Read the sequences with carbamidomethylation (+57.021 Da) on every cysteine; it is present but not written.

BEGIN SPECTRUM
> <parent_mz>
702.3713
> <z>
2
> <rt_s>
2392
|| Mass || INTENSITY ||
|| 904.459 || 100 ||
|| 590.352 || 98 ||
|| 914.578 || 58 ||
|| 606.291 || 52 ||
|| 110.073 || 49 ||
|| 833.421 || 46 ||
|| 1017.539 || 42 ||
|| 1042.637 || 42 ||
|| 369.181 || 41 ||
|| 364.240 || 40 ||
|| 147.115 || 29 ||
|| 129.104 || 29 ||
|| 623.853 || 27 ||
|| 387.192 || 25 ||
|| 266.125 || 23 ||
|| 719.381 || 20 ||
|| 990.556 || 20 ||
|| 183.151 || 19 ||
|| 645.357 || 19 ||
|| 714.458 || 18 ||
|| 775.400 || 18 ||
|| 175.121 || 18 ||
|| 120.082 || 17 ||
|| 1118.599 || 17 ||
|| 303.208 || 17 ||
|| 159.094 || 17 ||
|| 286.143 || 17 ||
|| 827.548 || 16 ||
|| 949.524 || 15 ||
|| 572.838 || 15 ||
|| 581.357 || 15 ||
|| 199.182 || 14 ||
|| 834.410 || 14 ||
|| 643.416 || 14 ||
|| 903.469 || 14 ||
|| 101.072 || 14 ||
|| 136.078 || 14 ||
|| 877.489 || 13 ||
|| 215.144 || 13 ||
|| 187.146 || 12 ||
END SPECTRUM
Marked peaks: 175.121 (y1), 286.143 (b3), 369.181 (b4-H2O), 387.192 (b4), 606.291 (y6), 719.381 (y7), 833.421 (y8), 904.459 (y9), 1017.539 (y10), 1118.599 (y11)
Hits:
- GDLTIANLGTSEGR (confidence 99%)
PTMs: none
Formula: C57H98N18O23
Precursor error: +16.2 ppm
Intensity explained: 34%
Bonds covered: 7 of 13
Taxon: Homo sapiens

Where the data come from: Material from Homo sapiens was analysed. The sample was digested using trypsin. Mass spectrometer Q Exactive, fragmentation HCD.